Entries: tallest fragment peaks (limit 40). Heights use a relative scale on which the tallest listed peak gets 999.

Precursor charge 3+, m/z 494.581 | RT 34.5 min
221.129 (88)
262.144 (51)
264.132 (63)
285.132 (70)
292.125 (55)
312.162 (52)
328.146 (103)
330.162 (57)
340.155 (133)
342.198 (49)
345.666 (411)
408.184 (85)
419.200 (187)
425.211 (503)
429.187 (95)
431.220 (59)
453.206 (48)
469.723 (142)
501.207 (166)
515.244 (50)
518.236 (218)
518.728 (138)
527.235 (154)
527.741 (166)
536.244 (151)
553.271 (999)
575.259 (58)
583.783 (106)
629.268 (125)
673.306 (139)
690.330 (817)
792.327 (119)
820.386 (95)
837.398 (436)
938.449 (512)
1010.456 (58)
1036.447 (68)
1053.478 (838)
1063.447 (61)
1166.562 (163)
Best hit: TTIIDTFHQYSR
Probability correct: 0.99
PTMs: none; Molecular formula: C66H100N18O21; Monoisotopic mass: 1480.7310 Da; Bonds covered: 7 of 11; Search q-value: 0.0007; Species: Mus musculus
Matched peaks:
221.129 (88) (?)
262.144 (51) (?)
264.132 (63) (?)
285.132 (70) (internal FH)
292.125 (55) (?)
312.162 (52) (?)
328.146 (103) (?)
330.162 (57) (internal IDT)
340.155 (133) (?)
342.198 (49) (?)
345.666 (411) (y5(2+))
408.184 (85) (y3-17)
419.200 (187) (y6(2+))
425.211 (503) (y3)
429.187 (95) (internal HQY)
431.220 (59) (?)
453.206 (48) (?)
469.723 (142) (y7(2+))
501.207 (166) (internal DTFH)
515.244 (50) (?)
518.236 (218) (y8-18(2+))
518.728 (138) (y8-17(2+))
527.235 (154) (y8(2+))
527.741 (166) (y8(2+) M+1)
536.244 (151) (y4-17)
553.271 (999) (y4)
575.259 (58) (y9-17(2+))
583.783 (106) (y9(2+))
629.268 (125) (?)
673.306 (139) (y5-17)
690.330 (817) (y5)
792.327 (119) (?)
820.386 (95) (y6-17)
837.398 (436) (y6)
938.449 (512) (y7)
1010.456 (58) (?)
1036.447 (68) (y8-17)
1053.478 (838) (y8)
1063.447 (61) (?)
1166.562 (163) (y9)

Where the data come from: This sample is of Mus musculus origin. Recorded for this sample: material: spleen macrophages; health: beta-thalassemia; genotype: Hbbth3/+ (heterozygous beta1/beta2 globin deletion). The proteins had been digested by trypsin. Instrument = timsTOF Pro 2.